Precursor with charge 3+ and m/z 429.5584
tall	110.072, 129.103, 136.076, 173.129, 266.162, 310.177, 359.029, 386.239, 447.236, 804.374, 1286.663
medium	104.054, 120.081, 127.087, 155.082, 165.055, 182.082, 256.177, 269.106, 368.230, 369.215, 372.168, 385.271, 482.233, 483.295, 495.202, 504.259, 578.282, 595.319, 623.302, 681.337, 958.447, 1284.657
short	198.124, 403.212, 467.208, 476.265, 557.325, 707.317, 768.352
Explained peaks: y1 +Y = 182.082; y2 +K = 310.177; y3 +H = 447.236; y4 +M = 578.282; y5 +E = 707.317; y6 +P = 804.374; y8 +GP = 958.447; b4 = 386.239; b5 +P = 483.295; b2-H2O = 198.124; b4-H2O = 368.230; b4-NH3 = 369.215; precursor = 1286.663; int GP-CO = 127.087; int GP = 155.082; int HK = 266.162; int MH = 269.106; int PEMH = 495.202; int PEMHK = 623.302; Imm-M = 104.054; Imm-H = 110.072; Imm-Y = 136.076
Plausible peptides:
  KSIGPPEMHKY, almost certain
Modified residues: none
Error: +3.5 ppm
Cleavages seen: 8 of 10
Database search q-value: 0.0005
Protein: Structural maintenance of chromosomes protein 5 (SMC5, Q8IY18)

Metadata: This sample is of Homo sapiens origin. The sample: extract: MHC class I immunoprecipitated peptides. Enzyme: none (no digestion step). Instrument of acquisition: orbitrap.